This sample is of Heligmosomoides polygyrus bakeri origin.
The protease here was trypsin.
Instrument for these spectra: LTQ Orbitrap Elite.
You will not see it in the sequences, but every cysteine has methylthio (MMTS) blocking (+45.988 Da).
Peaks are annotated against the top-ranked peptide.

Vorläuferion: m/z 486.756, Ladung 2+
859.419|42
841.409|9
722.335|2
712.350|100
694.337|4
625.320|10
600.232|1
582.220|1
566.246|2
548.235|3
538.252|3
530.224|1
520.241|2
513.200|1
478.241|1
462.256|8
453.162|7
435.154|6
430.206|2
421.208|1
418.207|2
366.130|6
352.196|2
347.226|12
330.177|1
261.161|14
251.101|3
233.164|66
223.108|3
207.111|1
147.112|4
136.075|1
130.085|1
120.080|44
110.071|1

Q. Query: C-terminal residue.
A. Lysine (K).

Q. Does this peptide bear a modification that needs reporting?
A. Nope.

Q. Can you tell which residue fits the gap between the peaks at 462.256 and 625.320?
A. They sit 163.064 apart, and that matches tyrosine (Y) (residue mass 163.063).

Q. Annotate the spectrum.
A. 147.112 [y1]; 347.226 [y3]; 462.256 [y4]; 625.320 [y5]; 712.350 [y6]; 859.419 [y7]; 430.206 [y7 2+]; 261.161 [b2]; 130.085 [y1-NH3]; 694.337 [y6-H2O]; 841.409 [y7-H2O]; 421.208 [y7-H2O 2+]; 330.177 [b3-H2O]; 233.164 [a2]; 478.241 [precursor-NH3 2+]; 223.108 [internal SY-CO]; 251.101 [internal SY]; 366.130 [internal SYD]; 453.162 [internal SYDS]; 513.200 [internal FSYD]; 120.080 [imm F]; 136.075 [imm Y]

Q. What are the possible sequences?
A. LFSYDSLK
Confidence in the match: 99%
Close rivals: n/a

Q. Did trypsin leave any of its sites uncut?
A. None present.

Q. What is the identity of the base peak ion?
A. The signal at m/z 712.350 corresponds to y6, namely the last 6 residues (SYDSLK), charge 1+.